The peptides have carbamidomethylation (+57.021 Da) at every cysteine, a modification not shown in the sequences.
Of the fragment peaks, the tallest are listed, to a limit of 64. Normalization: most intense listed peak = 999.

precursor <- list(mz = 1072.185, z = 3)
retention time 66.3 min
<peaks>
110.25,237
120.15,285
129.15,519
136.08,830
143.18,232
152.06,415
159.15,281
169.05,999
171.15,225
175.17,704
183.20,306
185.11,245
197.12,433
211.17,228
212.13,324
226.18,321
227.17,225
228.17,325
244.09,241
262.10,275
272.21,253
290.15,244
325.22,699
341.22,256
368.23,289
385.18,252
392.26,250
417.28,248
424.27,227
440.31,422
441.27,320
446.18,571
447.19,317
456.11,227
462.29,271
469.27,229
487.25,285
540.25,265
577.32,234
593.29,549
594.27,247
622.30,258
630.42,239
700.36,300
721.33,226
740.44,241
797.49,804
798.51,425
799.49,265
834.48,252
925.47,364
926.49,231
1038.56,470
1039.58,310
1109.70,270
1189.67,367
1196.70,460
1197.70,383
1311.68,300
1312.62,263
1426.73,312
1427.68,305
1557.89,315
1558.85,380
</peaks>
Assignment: AGVPVQDMEMWQFHPTGIAGAGVLVTEGCR isolated at M+1
Confidence in the match: 35%
Not ruled out: another sequence or form (confidence 65%)
Neutral mass: 3213.533 Da (M+1 peak)
Matched peaks: immonium H at 110.25, immonium F at 120.15, b2 at 129.15, immonium W at 159.15, y1 at 175.17, b3-17 at 211.17, b3 at 228.17, b4 at 325.22, y3 at 392.26, b5 at 424.27, y5 at 622.30, y6 at 721.33, y7 at 834.48, y12 at 1189.67, y16 at 1557.89, y16 isotope at 1558.85

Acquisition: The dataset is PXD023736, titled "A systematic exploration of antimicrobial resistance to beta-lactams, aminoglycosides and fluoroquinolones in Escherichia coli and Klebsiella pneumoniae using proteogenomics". Organism(s): Escherichia coli. For digestion, trypsin was used. Acquisition details: instrument Orbitrap Fusion Lumos, fragmentation HCD. MS2 resolution: low (0.5 m/z tolerance).